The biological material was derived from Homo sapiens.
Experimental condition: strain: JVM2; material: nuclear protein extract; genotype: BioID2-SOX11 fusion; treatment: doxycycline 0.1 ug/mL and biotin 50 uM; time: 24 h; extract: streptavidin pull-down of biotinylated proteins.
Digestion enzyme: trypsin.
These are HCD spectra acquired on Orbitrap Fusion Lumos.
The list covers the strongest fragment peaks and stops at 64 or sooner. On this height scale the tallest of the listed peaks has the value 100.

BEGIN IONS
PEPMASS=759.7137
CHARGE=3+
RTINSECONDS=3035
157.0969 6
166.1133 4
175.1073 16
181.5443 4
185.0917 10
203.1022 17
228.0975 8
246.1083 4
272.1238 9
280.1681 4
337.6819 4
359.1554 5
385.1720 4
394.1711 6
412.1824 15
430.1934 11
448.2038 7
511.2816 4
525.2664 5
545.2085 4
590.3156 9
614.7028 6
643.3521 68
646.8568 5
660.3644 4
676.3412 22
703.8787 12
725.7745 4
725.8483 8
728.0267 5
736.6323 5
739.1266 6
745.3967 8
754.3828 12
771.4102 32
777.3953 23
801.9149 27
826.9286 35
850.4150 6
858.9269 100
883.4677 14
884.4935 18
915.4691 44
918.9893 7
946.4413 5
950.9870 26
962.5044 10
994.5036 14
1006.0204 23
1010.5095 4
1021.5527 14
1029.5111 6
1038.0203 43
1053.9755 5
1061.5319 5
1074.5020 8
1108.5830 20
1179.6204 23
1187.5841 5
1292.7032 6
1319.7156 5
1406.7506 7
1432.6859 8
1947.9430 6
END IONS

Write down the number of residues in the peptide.
21 residues.

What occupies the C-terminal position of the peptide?
That is arginine (R).

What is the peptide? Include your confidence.
  TTSSAIYM(+15.99)NLASHIQPGTVNR	confident, 99%

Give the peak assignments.
  175.1073 a2
  185.0917 b2-18
  203.1022 b2
  228.0975 int SSA-18
  246.1083 int SSA
  272.1238 b3-18
  359.1554 b4-18
  430.1934 b5-18
  448.2038 b5
  511.2816 y9^2
  590.3156 y11^2
  643.3521 y6
  646.8568 y12^2
  703.8787 y13^2
  745.3967 y14-64^2
  754.3828 y7-17
  771.4102 y7
  777.3953 y14^2
  826.9286 y15-64^2
  850.4150 y15-17^2
  858.9269 y15^2
  883.4677 y16-64^2
  884.4935 y8
  915.4691 y16^2
  918.9893 y17-64^2
  950.9870 y17^2
  962.5044 y18-64^2
  994.5036 y18^2
  1006.0204 y19-64^2
  1021.5527 y9
  1029.5111 y19-17^2
  1038.0203 y19^2
  1108.5830 y10
  1179.6204 y11
  1292.7032 y12
  1406.7506 y13

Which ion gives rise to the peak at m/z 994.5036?
m/z 994.5036 = y18^2; the last 18 residues (SAIYMNLASHIQPGTVNR), charge 2+.

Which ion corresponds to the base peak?
The m/z 858.9269 peak is y15^2, meaning the last 15 residues (YMNLASHIQPGTVNR), charge 2+.

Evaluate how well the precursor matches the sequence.
Compared with the calculated m/z (759.7146), the error amounts to -1.2 ppm.

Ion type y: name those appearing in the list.
y6, y7, y8, y9, y10, y11, y12, y13, y14, y15, y16, y17, y18 and y19.